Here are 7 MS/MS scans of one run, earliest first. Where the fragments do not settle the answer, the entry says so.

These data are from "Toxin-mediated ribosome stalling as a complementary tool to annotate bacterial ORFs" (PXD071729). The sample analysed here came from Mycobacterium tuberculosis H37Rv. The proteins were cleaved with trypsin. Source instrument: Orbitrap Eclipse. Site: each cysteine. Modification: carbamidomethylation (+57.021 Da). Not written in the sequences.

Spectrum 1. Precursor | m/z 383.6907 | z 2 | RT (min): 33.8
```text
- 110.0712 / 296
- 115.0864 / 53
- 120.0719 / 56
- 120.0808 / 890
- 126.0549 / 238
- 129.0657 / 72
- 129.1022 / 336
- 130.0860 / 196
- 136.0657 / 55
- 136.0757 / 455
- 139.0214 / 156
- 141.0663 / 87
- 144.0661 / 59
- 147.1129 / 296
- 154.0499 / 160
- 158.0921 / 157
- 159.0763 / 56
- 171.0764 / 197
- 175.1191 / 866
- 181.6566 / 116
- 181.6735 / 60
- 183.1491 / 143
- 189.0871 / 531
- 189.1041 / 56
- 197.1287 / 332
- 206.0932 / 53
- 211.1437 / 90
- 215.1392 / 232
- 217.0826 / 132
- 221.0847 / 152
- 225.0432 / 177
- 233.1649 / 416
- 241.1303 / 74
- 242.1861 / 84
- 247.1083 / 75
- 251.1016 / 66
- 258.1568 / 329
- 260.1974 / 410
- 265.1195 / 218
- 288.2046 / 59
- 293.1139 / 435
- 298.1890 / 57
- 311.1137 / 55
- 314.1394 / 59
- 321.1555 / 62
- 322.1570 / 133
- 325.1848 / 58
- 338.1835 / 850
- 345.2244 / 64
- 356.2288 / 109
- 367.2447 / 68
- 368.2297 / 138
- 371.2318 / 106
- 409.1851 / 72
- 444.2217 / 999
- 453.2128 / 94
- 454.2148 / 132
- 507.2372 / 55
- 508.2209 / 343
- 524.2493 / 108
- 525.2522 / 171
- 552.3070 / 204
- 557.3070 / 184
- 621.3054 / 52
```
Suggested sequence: no peptide assigned

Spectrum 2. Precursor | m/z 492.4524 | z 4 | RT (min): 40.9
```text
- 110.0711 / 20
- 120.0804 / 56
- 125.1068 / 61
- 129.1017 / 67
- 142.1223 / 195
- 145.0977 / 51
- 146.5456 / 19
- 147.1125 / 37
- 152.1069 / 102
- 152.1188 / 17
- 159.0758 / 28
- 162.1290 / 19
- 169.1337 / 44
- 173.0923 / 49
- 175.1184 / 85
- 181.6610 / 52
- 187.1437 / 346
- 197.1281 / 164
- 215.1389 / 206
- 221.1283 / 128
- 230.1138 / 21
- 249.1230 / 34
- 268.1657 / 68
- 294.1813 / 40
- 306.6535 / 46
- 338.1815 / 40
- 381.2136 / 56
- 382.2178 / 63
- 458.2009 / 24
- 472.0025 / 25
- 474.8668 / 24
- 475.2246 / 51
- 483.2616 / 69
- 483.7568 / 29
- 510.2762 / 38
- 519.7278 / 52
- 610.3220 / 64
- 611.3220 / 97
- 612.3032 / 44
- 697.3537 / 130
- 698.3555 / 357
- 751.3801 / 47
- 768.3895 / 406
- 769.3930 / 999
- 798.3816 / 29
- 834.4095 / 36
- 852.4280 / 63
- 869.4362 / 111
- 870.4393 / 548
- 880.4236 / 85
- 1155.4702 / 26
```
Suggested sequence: TFVGEM[+15.9949]DDEEADHHYR
Reliability: 90%
Precursor error: +0.3 ppm
Bonds covered: 4 of 15
Annotated peaks:
```text
- 110.0711 / 20 (Imm-H)
- 120.0804 / 56 (Imm-F)
- 125.1068 / 61 (?)
- 129.1017 / 67 (?)
- 142.1223 / 195 (?)
- 145.0977 / 51 (?)
- 146.5456 / 19 (?)
- 147.1125 / 37 (?)
- 152.1069 / 102 (?)
- 152.1188 / 17 (?)
- 159.0758 / 28 (?)
- 162.1290 / 19 (?)
- 169.1337 / 44 (?)
- 173.0923 / 49 (?)
- 175.1184 / 85 (y1)
- 181.6610 / 52 (?)
- 187.1437 / 346 (?)
- 197.1281 / 164 (?)
- 215.1389 / 206 (?)
- 221.1283 / 128 (a2)
- 230.1138 / 21 (?)
- 249.1230 / 34 (b2)
- 268.1657 / 68 (?)
- 294.1813 / 40 (?)
- 306.6535 / 46 (y4++)
- 338.1815 / 40 (y2)
- 381.2136 / 56 (?)
- 382.2178 / 63 (?)
- 458.2009 / 24 (?)
- 472.0025 / 25 (?)
- 474.8668 / 24 (?)
- 475.2246 / 51 (?)
- 483.2616 / 69 (?)
- 483.7568 / 29 (?)
- 510.2762 / 38 (?)
- 519.7278 / 52 (y8-H2O++)
- 610.3220 / 64 (?)
- 611.3220 / 97 (?)
- 612.3032 / 44 (y4)
- 697.3537 / 130 (?)
- 698.3555 / 357 (?)
- 751.3801 / 47 (?)
- 768.3895 / 406 (?)
- 769.3930 / 999 (?)
- 798.3816 / 29 (?)
- 834.4095 / 36 (?)
- 852.4280 / 63 (?)
- 869.4362 / 111 (?)
- 870.4393 / 548 (?)
- 880.4236 / 85 (?)
- 1155.4702 / 26 (?)
```
Likely interfering peptide: LTASTQSFK, charge 2, m/z 491.76; its peaks: 147.1125: y1, 215.1389: b2, 294.1813: y2, 381.2136: y3, 610.3220: y5, 697.3537: y6, 768.3895: y7, 869.4362: y8

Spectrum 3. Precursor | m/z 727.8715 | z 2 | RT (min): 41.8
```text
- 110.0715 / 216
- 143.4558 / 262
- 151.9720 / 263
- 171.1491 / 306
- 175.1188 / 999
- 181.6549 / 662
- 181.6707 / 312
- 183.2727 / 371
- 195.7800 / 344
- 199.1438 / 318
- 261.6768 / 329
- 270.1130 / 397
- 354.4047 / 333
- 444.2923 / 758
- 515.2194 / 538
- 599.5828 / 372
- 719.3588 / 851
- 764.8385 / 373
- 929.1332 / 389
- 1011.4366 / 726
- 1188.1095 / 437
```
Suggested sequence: RAGDDVQPGDVAVR
Reliability: 60%
Annotated peaks:
```text
- 110.0715 / 216 (?)
- 143.4558 / 262 (?)
- 151.9720 / 263 (?)
- 171.1491 / 306 (?)
- 175.1188 / 999 (y1)
- 181.6549 / 662 (?)
- 181.6707 / 312 (?)
- 183.2727 / 371 (?)
- 195.7800 / 344 (?)
- 199.1438 / 318 (?)
- 261.6768 / 329 (?)
- 270.1130 / 397 (?)
- 354.4047 / 333 (?)
- 444.2923 / 758 (y4)
- 515.2194 / 538 (b5)
- 599.5828 / 372 (?)
- 719.3588 / 851 (precursor-NH3++)
- 764.8385 / 373 (?)
- 929.1332 / 389 (?)
- 1011.4366 / 726 (b10)
- 1188.1095 / 437 (?)
```

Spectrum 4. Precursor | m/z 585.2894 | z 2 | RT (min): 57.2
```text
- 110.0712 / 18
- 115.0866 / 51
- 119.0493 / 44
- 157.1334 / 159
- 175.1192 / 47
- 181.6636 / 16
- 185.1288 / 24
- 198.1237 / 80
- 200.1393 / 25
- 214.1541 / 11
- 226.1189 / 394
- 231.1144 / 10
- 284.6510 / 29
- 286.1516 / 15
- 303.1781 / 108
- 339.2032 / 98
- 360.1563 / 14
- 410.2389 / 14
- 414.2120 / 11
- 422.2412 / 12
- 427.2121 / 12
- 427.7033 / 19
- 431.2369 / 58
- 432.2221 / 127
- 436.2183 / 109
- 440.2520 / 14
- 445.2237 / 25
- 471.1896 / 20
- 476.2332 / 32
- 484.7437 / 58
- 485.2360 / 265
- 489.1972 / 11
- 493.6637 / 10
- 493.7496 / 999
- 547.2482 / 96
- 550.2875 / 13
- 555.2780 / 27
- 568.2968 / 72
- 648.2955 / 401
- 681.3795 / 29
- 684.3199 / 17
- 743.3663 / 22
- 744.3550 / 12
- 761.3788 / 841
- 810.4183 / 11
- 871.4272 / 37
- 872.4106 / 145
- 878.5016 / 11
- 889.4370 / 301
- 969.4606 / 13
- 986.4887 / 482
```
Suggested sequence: [-17.0265]-QFTELHGQAR
Reliability: 85%
Precursor error: +1.5 ppm
Bonds covered: 5 of 9
Annotated peaks:
```text
- 110.0712 / 18 (Imm-H)
- 115.0866 / 51 (?)
- 119.0493 / 44 (?)
- 157.1334 / 159 (?)
- 175.1192 / 47 (y1)
- 181.6636 / 16 (?)
- 185.1288 / 24 (?)
- 198.1237 / 80 (?)
- 200.1393 / 25 (?)
- 214.1541 / 11 (?)
- 226.1189 / 394 (?)
- 231.1144 / 10 (a2)
- 284.6510 / 29 (y5++)
- 286.1516 / 15 (?)
- 303.1781 / 108 (?)
- 339.2032 / 98 (?)
- 360.1563 / 14 (b3)
- 410.2389 / 14 (?)
- 414.2120 / 11 (y4-NH3)
- 422.2412 / 12 (?)
- 427.2121 / 12 (?)
- 427.7033 / 19 (?)
- 431.2369 / 58 (y4)
- 432.2221 / 127 (?)
- 436.2183 / 109 (?)
- 440.2520 / 14 (?)
- 445.2237 / 25 (?)
- 471.1896 / 20 (b4-H2O)
- 476.2332 / 32 (?)
- 484.7437 / 58 (?)
- 485.2360 / 265 (?)
- 489.1972 / 11 (b4)
- 493.6637 / 10 (?)
- 493.7496 / 999 (?)
- 547.2482 / 96 (?)
- 550.2875 / 13 (?)
- 555.2780 / 27 (?)
- 568.2968 / 72 (y5)
- 648.2955 / 401 (?)
- 681.3795 / 29 (y6)
- 684.3199 / 17 (?)
- 743.3663 / 22 (?)
- 744.3550 / 12 (?)
- 761.3788 / 841 (?)
- 810.4183 / 11 (y7)
- 871.4272 / 37 (?)
- 872.4106 / 145 (?)
- 878.5016 / 11 (?)
- 889.4370 / 301 (?)
- 969.4606 / 13 (?)
- 986.4887 / 482 (?)
```
Likely interfering peptide: ALPQLTDEQR, charge 2, m/z 585.81; its peaks: 185.1288: b2, 303.1781: y2, 410.2389: b4, 432.2221: y3, 547.2482: y4, 648.2955: y5, 761.3788: y6, 889.4370: y7, 986.4887: y8

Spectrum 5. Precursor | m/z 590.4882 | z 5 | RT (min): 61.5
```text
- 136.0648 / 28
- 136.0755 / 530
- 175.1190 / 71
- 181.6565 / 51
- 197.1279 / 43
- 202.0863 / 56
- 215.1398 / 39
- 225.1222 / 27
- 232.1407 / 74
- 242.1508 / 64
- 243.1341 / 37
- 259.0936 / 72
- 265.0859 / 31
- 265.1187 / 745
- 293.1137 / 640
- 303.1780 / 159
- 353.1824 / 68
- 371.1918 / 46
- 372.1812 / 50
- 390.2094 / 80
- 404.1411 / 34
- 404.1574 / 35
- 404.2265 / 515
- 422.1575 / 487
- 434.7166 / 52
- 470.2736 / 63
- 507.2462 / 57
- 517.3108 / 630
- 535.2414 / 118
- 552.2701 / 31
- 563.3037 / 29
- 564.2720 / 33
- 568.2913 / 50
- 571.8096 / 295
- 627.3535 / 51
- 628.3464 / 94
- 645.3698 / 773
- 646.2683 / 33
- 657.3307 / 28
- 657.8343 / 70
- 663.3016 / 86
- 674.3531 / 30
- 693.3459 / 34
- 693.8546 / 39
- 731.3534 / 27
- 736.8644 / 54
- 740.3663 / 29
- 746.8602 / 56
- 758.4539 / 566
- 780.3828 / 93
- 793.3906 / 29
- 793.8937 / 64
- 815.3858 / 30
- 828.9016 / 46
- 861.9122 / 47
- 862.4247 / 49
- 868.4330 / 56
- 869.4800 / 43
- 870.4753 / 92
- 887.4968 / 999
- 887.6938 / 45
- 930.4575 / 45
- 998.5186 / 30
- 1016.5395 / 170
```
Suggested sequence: AGRDPATAQVCVYSSAGDPATLHEYRR
Reliability: 90%
Precursor error: +1.7 ppm
Bonds covered: 11 of 26
Annotated peaks:
```text
- 136.0648 / 28 (?)
- 136.0755 / 530 (Imm-Y)
- 175.1190 / 71 (y1)
- 181.6565 / 51 (?)
- 197.1279 / 43 (?)
- 202.0863 / 56 (?)
- 215.1398 / 39 (?)
- 225.1222 / 27 (?)
- 232.1407 / 74 (?)
- 242.1508 / 64 (?)
- 243.1341 / 37 (?)
- 259.0936 / 72 (?)
- 265.0859 / 31 (?)
- 265.1187 / 745 (?)
- 293.1137 / 640 (?)
- 303.1780 / 159 (?)
- 353.1824 / 68 (?)
- 371.1918 / 46 (?)
- 372.1812 / 50 (y5-NH3++)
- 390.2094 / 80 (?)
- 404.1411 / 34 (?)
- 404.1574 / 35 (?)
- 404.2265 / 515 (?)
- 422.1575 / 487 (?)
- 434.7166 / 52 (b9++)
- 470.2736 / 63 (?)
- 507.2462 / 57 (?)
- 517.3108 / 630 (?)
- 535.2414 / 118 (?)
- 552.2701 / 31 (?)
- 563.3037 / 29 (y9-NH3++)
- 564.2720 / 33 (b11++)
- 568.2913 / 50 (b6)
- 571.8096 / 295 (y9++)
- 627.3535 / 51 (?)
- 628.3464 / 94 (?)
- 645.3698 / 773 (?)
- 646.2683 / 33 (?)
- 657.3307 / 28 (?)
- 657.8343 / 70 (y11++)
- 663.3016 / 86 (?)
- 674.3531 / 30 (?)
- 693.3459 / 34 (y12++)
- 693.8546 / 39 (?)
- 731.3534 / 27 (?)
- 736.8644 / 54 (y13++)
- 740.3663 / 29 (b8)
- 746.8602 / 56 (?)
- 758.4539 / 566 (?)
- 780.3828 / 93 (y14++)
- 793.3906 / 29 (?)
- 793.8937 / 64 (?)
- 815.3858 / 30 (?)
- 828.9016 / 46 (?)
- 861.9122 / 47 (y15++)
- 862.4247 / 49 (?)
- 868.4330 / 56 (b9)
- 869.4800 / 43 (?)
- 870.4753 / 92 (?)
- 887.4968 / 999 (?)
- 887.6938 / 45 (?)
- 930.4575 / 45 (?)
- 998.5186 / 30 (?)
- 1016.5395 / 170 (?)
```
Likely interfering peptide: YEELQITAGR, charge 2, m/z 590.30; its peaks: 232.1407: y2, 293.1137: b2, 303.1780: y3, 404.2265: y4, 422.1575: b3, 517.3108: y5, 535.2414: b4, 645.3698: y6, 663.3016: b5, 758.4539: y7, 887.4968: y8, 1016.5395: y9

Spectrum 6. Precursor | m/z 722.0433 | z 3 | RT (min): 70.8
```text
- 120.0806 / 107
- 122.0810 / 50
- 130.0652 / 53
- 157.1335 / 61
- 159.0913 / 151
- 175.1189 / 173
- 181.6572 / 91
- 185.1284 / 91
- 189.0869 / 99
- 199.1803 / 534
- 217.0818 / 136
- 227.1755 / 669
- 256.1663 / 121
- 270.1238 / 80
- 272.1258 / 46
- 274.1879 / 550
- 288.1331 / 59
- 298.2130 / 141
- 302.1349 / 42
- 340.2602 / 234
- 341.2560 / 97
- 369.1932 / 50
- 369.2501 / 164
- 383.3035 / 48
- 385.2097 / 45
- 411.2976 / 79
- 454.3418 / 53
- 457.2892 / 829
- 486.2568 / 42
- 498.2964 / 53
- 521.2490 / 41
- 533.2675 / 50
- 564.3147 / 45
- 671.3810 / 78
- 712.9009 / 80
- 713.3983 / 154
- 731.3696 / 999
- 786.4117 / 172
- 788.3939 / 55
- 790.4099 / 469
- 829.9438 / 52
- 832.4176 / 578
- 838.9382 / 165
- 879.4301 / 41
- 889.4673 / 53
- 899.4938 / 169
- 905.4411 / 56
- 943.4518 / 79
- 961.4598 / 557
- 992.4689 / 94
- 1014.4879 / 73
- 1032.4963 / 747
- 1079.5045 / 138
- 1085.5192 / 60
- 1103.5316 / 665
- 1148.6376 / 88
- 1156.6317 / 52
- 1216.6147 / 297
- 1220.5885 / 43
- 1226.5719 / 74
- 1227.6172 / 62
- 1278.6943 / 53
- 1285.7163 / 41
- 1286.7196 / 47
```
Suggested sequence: WTVTPGHSAAGTVIDVDPGKR
Reliability: 99%
Precursor error: +0.4 ppm
Bonds covered: 11 of 20
Annotated peaks:
```text
- 120.0806 / 107 (?)
- 122.0810 / 50 (?)
- 130.0652 / 53 (?)
- 157.1335 / 61 (?)
- 159.0913 / 151 (Imm-W)
- 175.1189 / 173 (y1)
- 181.6572 / 91 (?)
- 185.1284 / 91 (?)
- 189.0869 / 99 (?)
- 199.1803 / 534 (?)
- 217.0818 / 136 (?)
- 227.1755 / 669 (?)
- 256.1663 / 121 (?)
- 270.1238 / 80 (b2-H2O)
- 272.1258 / 46 (?)
- 274.1879 / 550 (?)
- 288.1331 / 59 (b2)
- 298.2130 / 141 (?)
- 302.1349 / 42 (?)
- 340.2602 / 234 (?)
- 341.2560 / 97 (?)
- 369.1932 / 50 (b3-H2O)
- 369.2501 / 164 (?)
- 383.3035 / 48 (?)
- 385.2097 / 45 (?)
- 411.2976 / 79 (?)
- 454.3418 / 53 (?)
- 457.2892 / 829 (y4)
- 486.2568 / 42 (?)
- 498.2964 / 53 (?)
- 521.2490 / 41 (PGHSAA internal)
- 533.2675 / 50 (b11++)
- 564.3147 / 45 (?)
- 671.3810 / 78 (y6)
- 712.9009 / 80 (?)
- 713.3983 / 154 (?)
- 731.3696 / 999 (?)
- 786.4117 / 172 (y7)
- 788.3939 / 55 (?)
- 790.4099 / 469 (y16++)
- 829.9438 / 52 (y17-H2O++)
- 832.4176 / 578 (?)
- 838.9382 / 165 (y17++)
- 879.4301 / 41 (?)
- 889.4673 / 53 (y18++)
- 899.4938 / 169 (y8)
- 905.4411 / 56 (?)
- 943.4518 / 79 (?)
- 961.4598 / 557 (?)
- 992.4689 / 94 (?)
- 1014.4879 / 73 (?)
- 1032.4963 / 747 (?)
- 1079.5045 / 138 (?)
- 1085.5192 / 60 (?)
- 1103.5316 / 665 (?)
- 1148.6376 / 88 (?)
- 1156.6317 / 52 (y11)
- 1216.6147 / 297 (?)
- 1220.5885 / 43 (?)
- 1226.5719 / 74 (?)
- 1227.6172 / 62 (?)
- 1278.6943 / 53 (?)
- 1285.7163 / 41 (?)
- 1286.7196 / 47 (?)
```
Likely interfering peptide: LLLAAETPTSGDVR, charge 2, m/z 721.90; its peaks: 227.1755: b2, 274.1879: y2, 340.2602: b3, 411.2976: b4, 731.3696: y7, 832.4176: y8, 961.4598: y9, 1032.4963: y10, 1103.5316: y11, 1216.6147: y12

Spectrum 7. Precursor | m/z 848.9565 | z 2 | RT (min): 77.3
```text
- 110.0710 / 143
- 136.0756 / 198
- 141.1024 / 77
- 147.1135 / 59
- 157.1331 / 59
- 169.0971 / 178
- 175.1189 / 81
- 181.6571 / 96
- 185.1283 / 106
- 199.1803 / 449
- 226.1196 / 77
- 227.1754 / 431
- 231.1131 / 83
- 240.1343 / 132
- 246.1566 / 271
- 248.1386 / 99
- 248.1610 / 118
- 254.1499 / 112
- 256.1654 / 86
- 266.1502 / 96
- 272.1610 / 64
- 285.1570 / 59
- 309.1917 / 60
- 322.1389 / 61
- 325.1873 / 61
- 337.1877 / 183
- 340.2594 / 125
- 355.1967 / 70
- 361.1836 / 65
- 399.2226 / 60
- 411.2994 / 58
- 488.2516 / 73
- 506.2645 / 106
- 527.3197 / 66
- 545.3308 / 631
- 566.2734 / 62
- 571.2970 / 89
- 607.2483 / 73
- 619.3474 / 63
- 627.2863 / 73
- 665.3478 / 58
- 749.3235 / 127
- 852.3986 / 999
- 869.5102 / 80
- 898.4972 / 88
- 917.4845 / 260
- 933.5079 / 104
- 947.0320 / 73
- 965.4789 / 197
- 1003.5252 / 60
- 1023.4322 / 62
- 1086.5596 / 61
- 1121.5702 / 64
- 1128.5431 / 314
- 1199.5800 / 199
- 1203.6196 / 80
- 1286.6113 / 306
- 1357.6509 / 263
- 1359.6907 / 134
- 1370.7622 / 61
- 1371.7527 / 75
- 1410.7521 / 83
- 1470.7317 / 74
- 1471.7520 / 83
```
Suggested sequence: LIIASAYLPQHEDAR
Reliability: 99%
Precursor error: +2.4 ppm
Bonds covered: 11 of 14
Annotated peaks:
```text
- 110.0710 / 143 (Imm-H)
- 136.0756 / 198 (Imm-Y)
- 141.1024 / 77 (?)
- 147.1135 / 59 (?)
- 157.1331 / 59 (IA-CO internal)
- 169.0971 / 178 (?)
- 175.1189 / 81 (y1)
- 181.6571 / 96 (?)
- 185.1283 / 106 (IA internal)
- 199.1803 / 449 (a2)
- 226.1196 / 77 (PQ internal)
- 227.1754 / 431 (b2)
- 231.1131 / 83 (?)
- 240.1343 / 132 (?)
- 246.1566 / 271 (y2)
- 248.1386 / 99 (?)
- 248.1610 / 118 (?)
- 254.1499 / 112 (IAS-H2O internal)
- 256.1654 / 86 (?)
- 266.1502 / 96 (?)
- 272.1610 / 64 (IAS internal)
- 285.1570 / 59 (?)
- 309.1917 / 60 (?)
- 322.1389 / 61 (SAY internal)
- 325.1873 / 61 (?)
- 337.1877 / 183 (?)
- 340.2594 / 125 (b3)
- 355.1967 / 70 (?)
- 361.1836 / 65 (y3)
- 399.2226 / 60 (?)
- 411.2994 / 58 (b4)
- 488.2516 / 73 (?)
- 506.2645 / 106 (?)
- 527.3197 / 66 (?)
- 545.3308 / 631 (?)
- 566.2734 / 62 (?)
- 571.2970 / 89 (?)
- 607.2483 / 73 (PQHED internal)
- 619.3474 / 63 (?)
- 627.2863 / 73 (y5)
- 665.3478 / 58 (?)
- 749.3235 / 127 (?)
- 852.3986 / 999 (y7)
- 869.5102 / 80 (?)
- 898.4972 / 88 (?)
- 917.4845 / 260 (?)
- 933.5079 / 104 (?)
- 947.0320 / 73 (?)
- 965.4789 / 197 (y8)
- 1003.5252 / 60 (?)
- 1023.4322 / 62 (?)
- 1086.5596 / 61 (?)
- 1121.5702 / 64 (?)
- 1128.5431 / 314 (y9)
- 1199.5800 / 199 (y10)
- 1203.6196 / 80 (?)
- 1286.6113 / 306 (y11)
- 1357.6509 / 263 (y12)
- 1359.6907 / 134 (?)
- 1370.7622 / 61 (?)
- 1371.7527 / 75 (?)
- 1410.7521 / 83 (?)
- 1470.7317 / 74 (y13)
- 1471.7520 / 83 (?)
```